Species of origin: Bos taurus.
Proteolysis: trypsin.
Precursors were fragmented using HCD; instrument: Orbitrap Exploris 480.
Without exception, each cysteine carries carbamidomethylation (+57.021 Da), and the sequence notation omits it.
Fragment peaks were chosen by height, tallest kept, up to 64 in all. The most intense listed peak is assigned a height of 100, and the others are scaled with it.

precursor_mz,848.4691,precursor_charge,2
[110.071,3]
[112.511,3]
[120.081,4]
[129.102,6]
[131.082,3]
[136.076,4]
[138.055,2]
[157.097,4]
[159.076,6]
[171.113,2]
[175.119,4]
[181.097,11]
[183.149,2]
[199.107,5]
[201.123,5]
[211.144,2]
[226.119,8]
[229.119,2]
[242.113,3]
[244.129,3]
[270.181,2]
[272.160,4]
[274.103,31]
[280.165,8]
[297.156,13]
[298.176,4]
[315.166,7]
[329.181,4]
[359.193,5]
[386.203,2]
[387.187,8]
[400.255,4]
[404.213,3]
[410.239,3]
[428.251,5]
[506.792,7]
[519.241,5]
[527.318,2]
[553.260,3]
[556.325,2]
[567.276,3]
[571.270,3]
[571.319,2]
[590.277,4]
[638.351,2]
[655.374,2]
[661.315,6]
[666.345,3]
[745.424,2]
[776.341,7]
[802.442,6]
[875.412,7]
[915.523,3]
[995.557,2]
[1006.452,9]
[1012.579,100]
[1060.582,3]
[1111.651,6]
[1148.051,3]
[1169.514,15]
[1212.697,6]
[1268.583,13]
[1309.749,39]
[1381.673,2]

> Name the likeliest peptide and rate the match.
SADLPTVPLGSAVEAIR
ID confidence: very strong

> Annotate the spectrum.
a2 (131.082), b2 (159.076), int. LG (171.113), y1 (175.119), int. PT-H2O (181.097), int. LP-CO (183.149), int. PT (199.107), int. TV (201.123), int. LP (211.144), int. DL (229.119), b3 (274.103), int. PTV-H2O (280.165), int. PTV (298.176), int. GSAV (315.166), int. LGSA (329.181), a4 (359.193), b4 (387.187), y10++ (506.792), y11++ (556.325), b6-H2O (567.276), y13++ (655.374), b7-H2O (666.345), y7 (745.424), y8 (802.442), y9 (915.523), y10-NH3 (995.557), y10 (1012.579), y11 (1111.651), y12 (1212.697), y13 (1309.749)

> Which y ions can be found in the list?
y1, y7, y8, y9, y10, y11, y12 and y13.